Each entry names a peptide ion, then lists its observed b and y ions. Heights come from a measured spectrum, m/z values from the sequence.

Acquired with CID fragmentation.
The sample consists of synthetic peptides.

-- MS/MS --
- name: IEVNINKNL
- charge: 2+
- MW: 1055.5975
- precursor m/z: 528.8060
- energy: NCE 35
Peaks
[943.521,77] [y8];
[925.510,235] [b8];
[814.478,723] [y7];
[811.467,390] [b7];
[715.410,343] [y6];
[683.372,122] [b6];
[601.367,111] [y5];
[569.329,275] [b5];
[488.283,406] [y4];
[472.264,100] [y8++];
[463.259,1000] [b8++];
[456.245,158] [b4];
[407.743,100] [y7++];
[406.237,63] [b7++];
[374.240,67] [y3];
[358.208,15] [y6++];
[342.202,148] [b3];
[301.187,3] [y5++];
[246.145,140] [y2];
[243.134,566] [b2]

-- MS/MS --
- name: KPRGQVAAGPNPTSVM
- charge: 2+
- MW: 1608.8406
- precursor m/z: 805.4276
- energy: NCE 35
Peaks
[1481.753,16] [y15];
[1384.700,48] [y14];
[1361.728,2] [b14];
[1274.696,4] [b13];
[1228.599,24] [y13];
[1173.649,4] [b12];
[1171.578,5] [y12];
[1076.596,292] [b11];
[1043.519,13] [y11];
[962.553,15] [b10];
[944.451,55] [y10];
[873.413,86] [y9];
[865.500,108] [b9];
[808.479,11] [b8];
[745.355,69] [y7];
[741.380,150] [y15++];
[737.442,194] [b7];
[730.902,1000] [b15++];
[681.368,347] [b14++];
[666.405,121] [b6];
[648.302,23] [y6];
[637.852,192] [b13++];
[587.328,37] [b12++];
[567.336,29] [b5];
[538.802,43] [b11++];
[534.259,138] [y5];
[439.278,11] [b4];
[437.206,7] [y4];
[433.254,5] [b9++];
[382.256,16] [b3];
[336.159,3] [y3];
[249.127,4] [y2];
[226.155,2] [b2]

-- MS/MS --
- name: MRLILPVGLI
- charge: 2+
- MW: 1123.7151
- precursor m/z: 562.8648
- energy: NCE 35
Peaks
[993.682,70] [y9];
[993.628,70] [b9];
[880.544,77] [b8];
[837.581,8] [y8];
[823.522,95] [b7];
[724.497,6] [y7];
[724.454,6] [b6];
[627.401,217] [b5];
[611.413,73] [y6];
[514.317,64] [b4];
[498.329,206] [y5];
[497.345,1000] [y9++];
[497.318,1000] [b9++];
[440.775,129] [b8++];
[412.265,4] [b7++];
[401.276,6] [y4];
[401.233,6] [b3];
[302.207,32] [y3];
[288.149,9] [b2];
[245.186,13] [y2]

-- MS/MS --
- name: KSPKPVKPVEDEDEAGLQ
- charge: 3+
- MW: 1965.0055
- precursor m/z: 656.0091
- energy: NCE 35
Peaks
[1428.685,1] [y13];
[1329.617,1] [y12];
[1205.689,1] [b11];
[1201.522,4] [y11];
[1104.469,1] [y10];
[1090.662,1] [b10];
[1005.401,1] [y9];
[961.619,1] [b9];
[919.463,17] [y17++];
[910.475,1000] [b17++];
[876.358,10] [y8];
[875.947,10] [y16++];
[862.551,5] [b8];
[853.933,201] [b16++];
[825.423,104] [b15++];
[789.904,34] [b14++];
[765.498,1] [b7];
[763.373,1] [y14++];
[761.331,5] [y7];
[725.383,13] [b13++];
[714.846,1] [y13++];
[667.869,3] [b12++];
[637.403,2] [b6];
[632.289,3] [y6];
[603.348,8] [b11++];
[545.835,6] [b10++];
[538.335,1] [b5];
[517.262,3] [y5];
[481.313,3] [b9++];
[441.282,1] [b4];
[388.219,6] [y4];
[383.253,3] [b7++];
[319.205,1] [b6++];
[317.182,8] [y3];
[313.187,1] [b3];
[260.160,9] [y2];
[216.134,1] [b2]

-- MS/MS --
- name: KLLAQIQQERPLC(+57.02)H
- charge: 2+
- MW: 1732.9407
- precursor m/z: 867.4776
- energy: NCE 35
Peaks
[1605.853,22] [y13];
[1578.878,40] [b13];
[1492.769,77] [y12];
[1418.848,179] [b12];
[1379.685,364] [y11];
[1308.648,383] [y10];
[1305.764,15] [b11];
[1208.711,798] [b10];
[1180.589,596] [y9];
[1067.505,819] [y8];
[1052.610,376] [b9];
[939.447,504] [y7];
[923.567,145] [b8];
[811.388,427] [y6];
[803.430,399] [y13++];
[795.509,208] [b7];
[789.943,1000] [b13++];
[746.888,589] [y12++];
[709.928,154] [b12++];
[690.346,197] [y11++];
[682.345,651] [y5];
[667.450,306] [b6];
[654.828,41] [y10++];
[653.385,8] [b11++];
[604.859,55] [b10++];
[590.798,41] [y9++];
[554.366,117] [b5];
[534.256,13] [y8++];
[526.244,468] [y4];
[470.227,6] [y7++];
[429.191,18] [y3];
[426.307,154] [b4];
[398.258,26] [b7++];
[355.270,64] [b3];
[316.107,89] [y2];
[242.186,2] [b2]

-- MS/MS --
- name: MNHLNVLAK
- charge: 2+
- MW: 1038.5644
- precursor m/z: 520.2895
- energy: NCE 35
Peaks
[908.531,45] [y8];
[893.466,115] [b8];
[822.429,94] [b7];
[794.488,354] [y7];
[709.345,62] [b6];
[657.429,349] [y6];
[610.277,20] [b5];
[544.345,176] [y5];
[496.234,64] [b4];
[454.769,206] [y8++];
[447.237,6] [b8++];
[430.302,27] [y4];
[397.748,1000] [y7++];
[383.150,120] [b3];
[355.176,6] [b6++];
[331.234,49] [y3];
[329.218,1] [y6++];
[305.642,1] [b5++];
[246.091,61] [b2];
[218.150,66] [y2];
[147.113,5] [y1]

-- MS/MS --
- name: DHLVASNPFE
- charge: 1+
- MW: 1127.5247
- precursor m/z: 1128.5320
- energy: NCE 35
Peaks
[1013.505,189] [y9];
[981.479,607] [b9];
[876.446,156] [y8];
[834.410,167] [b8];
[763.362,188] [y7];
[737.358,1000] [b7];
[664.294,104] [y6];
[623.315,250] [b6];
[593.257,24] [y5];
[536.283,583] [b5];
[506.225,58] [y4];
[465.246,342] [b4];
[392.182,113] [y3];
[366.177,321] [b3]

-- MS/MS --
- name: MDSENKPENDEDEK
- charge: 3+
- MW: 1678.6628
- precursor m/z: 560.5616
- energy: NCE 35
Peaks
[1289.495,1] [b11];
[1217.528,1] [y10];
[1160.452,1] [b10];
[1103.485,1] [y9];
[975.390,52] [y8];
[931.383,10] [b8];
[878.337,16] [y7];
[802.340,16] [b7];
[774.818,940] [y13++];
[749.295,41] [y6];
[717.305,1000] [y12++];
[705.287,25] [b6];
[702.765,190] [b12++];
[673.789,113] [y11++];
[645.251,19] [b11++];
[635.252,33] [y5];
[609.268,237] [y10++];
[580.730,20] [b10++];
[577.192,14] [b5];
[552.246,165] [y9++];
[523.216,28] [b9++];
[520.225,76] [y4];
[488.199,79] [y8++];
[466.195,17] [b8++];
[463.149,35] [b4];
[439.672,16] [y7++];
[401.674,12] [b7++];
[391.182,20] [y3];
[375.151,17] [y6++];
[353.147,4] [b6++];
[334.107,18] [b3];
[318.130,8] [y5++];
[276.155,114] [y2];
[247.075,126] [b2];
[196.095,2] [y3++]

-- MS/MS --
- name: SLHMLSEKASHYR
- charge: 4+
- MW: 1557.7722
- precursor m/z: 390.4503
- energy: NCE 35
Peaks
[977.480,1] [y8];
[926.476,1] [b8];
[890.448,1] [y7];
[798.381,2] [b7];
[761.405,2] [y6];
[736.377,1] [y12++];
[669.339,4] [b6];
[633.310,17] [y5];
[611.306,36] [y10++];
[582.307,7] [b5];
[562.273,15] [y4];
[545.786,48] [y9++];
[542.776,2] [b10++];
[499.260,1] [b9++];
[491.254,42] [y12+++];
[489.244,70] [y8++];
[475.241,10] [y3];
[469.223,14] [b4];
[453.559,1000] [y11+++];
[445.728,20] [y7++];
[407.873,81] [y10+++];
[364.193,29] [y9+++];
[362.187,9] [b10+++];
[338.182,70] [y2];
[335.173,2] [b6++];
[333.176,2] [b9+++];
[326.498,27] [y8+++];
[317.159,32] [y5++];
[309.497,7] [b8+++];
[297.487,3] [y7+++];
[291.657,16] [b5++];
[281.640,6] [y4++];
[254.473,7] [y6+++];
[238.124,7] [y3++];
[235.115,1] [b4++];
[211.775,1] [y5+++];
[201.123,33] [b2];
[175.119,5] [y1];
[169.595,1] [y2++];
[159.085,1] [y3+++]

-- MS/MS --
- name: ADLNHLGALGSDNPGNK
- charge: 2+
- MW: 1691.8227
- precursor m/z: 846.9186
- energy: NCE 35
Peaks
[1546.724,30] [b16];
[1432.682,31] [b15];
[1393.682,8] [y14];
[1375.660,18] [b14];
[1279.639,275] [y13];
[1278.607,453] [b13];
[1164.564,396] [b12];
[1142.580,411] [y12];
[1049.537,49] [b11];
[1029.496,1000] [y11];
[972.474,183] [y10];
[962.505,94] [b10];
[905.484,362] [b9];
[901.437,273] [y9];
[811.400,54] [y16++];
[792.400,256] [b8];
[788.353,517] [y8];
[773.866,64] [b16++];
[753.887,654] [y15++];
[731.332,125] [y7];
[721.363,128] [b7];
[716.844,19] [b15++];
[697.345,126] [y14++];
[688.334,38] [b14++];
[664.341,529] [b6];
[644.300,68] [y6];
[640.323,201] [y13++];
[639.807,5] [b13++];
[551.257,222] [b5];
[529.273,309] [y5];
[525.272,6] [b11++];
[515.252,3] [y11++];
[453.246,7] [b9++];
[451.222,16] [y9++];
[415.230,278] [y4];
[414.198,16] [b4];
[394.680,2] [y8++];
[318.177,23] [y3];
[300.155,4] [b3];
[261.156,24] [y2]

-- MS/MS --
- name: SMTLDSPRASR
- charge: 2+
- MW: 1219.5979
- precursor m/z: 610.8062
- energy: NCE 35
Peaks
[1046.494,64] [b10];
[1002.533,31] [y9];
[959.461,11] [b9];
[901.485,7] [y8];
[888.424,83] [b8];
[788.401,31] [y7];
[732.323,6] [b7];
[673.374,115] [y6];
[635.271,6] [b6];
[586.342,47] [y5];
[567.290,19] [y10++];
[548.238,46] [b5];
[501.770,87] [y9++];
[489.289,13] [y4];
[480.234,9] [b9++];
[451.246,36] [y8++];
[444.716,3] [b8++];
[433.212,8] [b4];
[394.704,26] [y7++];
[337.191,1000] [y6++];
[333.188,139] [y3];
[320.127,66] [b3];
[293.675,24] [y5++];
[262.151,18] [y2];
[219.080,33] [b2];
[175.119,13] [y1]